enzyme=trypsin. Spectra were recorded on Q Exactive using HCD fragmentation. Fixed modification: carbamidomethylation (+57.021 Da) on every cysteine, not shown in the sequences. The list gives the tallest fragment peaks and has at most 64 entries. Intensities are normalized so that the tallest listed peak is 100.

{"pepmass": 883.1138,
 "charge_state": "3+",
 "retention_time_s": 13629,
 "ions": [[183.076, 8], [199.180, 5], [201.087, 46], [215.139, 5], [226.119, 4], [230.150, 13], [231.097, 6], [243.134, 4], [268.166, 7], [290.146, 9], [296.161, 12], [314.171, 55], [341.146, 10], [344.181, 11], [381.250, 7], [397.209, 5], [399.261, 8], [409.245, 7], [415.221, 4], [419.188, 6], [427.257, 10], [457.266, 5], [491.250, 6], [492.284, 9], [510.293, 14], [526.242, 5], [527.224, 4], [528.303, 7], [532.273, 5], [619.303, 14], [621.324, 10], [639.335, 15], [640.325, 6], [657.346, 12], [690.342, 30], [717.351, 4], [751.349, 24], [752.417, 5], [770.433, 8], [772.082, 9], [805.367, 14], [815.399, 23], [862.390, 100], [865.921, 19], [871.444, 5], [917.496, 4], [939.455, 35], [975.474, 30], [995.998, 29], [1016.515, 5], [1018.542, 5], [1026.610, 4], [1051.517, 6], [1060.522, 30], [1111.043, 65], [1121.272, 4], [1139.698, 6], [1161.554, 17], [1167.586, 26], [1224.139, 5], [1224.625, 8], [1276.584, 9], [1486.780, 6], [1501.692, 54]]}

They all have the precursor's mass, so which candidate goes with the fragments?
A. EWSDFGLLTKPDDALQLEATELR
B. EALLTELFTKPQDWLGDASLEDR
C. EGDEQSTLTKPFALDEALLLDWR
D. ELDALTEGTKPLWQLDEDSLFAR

Option B, EALLTELFTKPQDWLGDASLEDR. Matched b and y fragment ions: 0 for A, 28 for B, 0 for C and 2 for D.

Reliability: very high
Assigned peaks: 183.076 is b2-H2O | 201.087 is b2 | 215.139 is LT internal | 226.119 is PQ internal | 230.150 is TK internal | 231.097 is TE internal | 243.134 is EL internal | 290.146 is y2 | 296.161 is b3-H2O | 314.171 is b3 | 341.146 is PQD internal | 344.181 is LTE internal | 399.261 is a4 | 409.245 is b4-H2O | 419.188 is y3 | 427.257 is b4 | 457.266 is LLTE internal | 491.250 is TELF internal | 510.293 is b5-H2O | 527.224 is PQDW internal | 528.303 is b5 | 532.273 is y4 | 619.303 is y5 | 639.335 is b6-H2O | 657.346 is b6 | 690.342 is y6 | 751.349 is y13^2+ | 752.417 is b7-H2O | 770.433 is b7 | 805.367 is y7 | 815.399 is y14^2+ | 862.390 is y8 | 865.921 is y15^2+ | 917.496 is b8 | 939.455 is y16^2+ | 975.474 is y9 | 995.998 is y17^2+ | 1018.542 is b9 | 1051.517 is y18-H2O^2+ | 1060.522 is y18^2+ | 1111.043 is y19^2+ | 1161.554 is y10 | 1167.586 is y20^2+ | 1276.584 is y11 | 1486.780 is b13 | 1501.692 is y13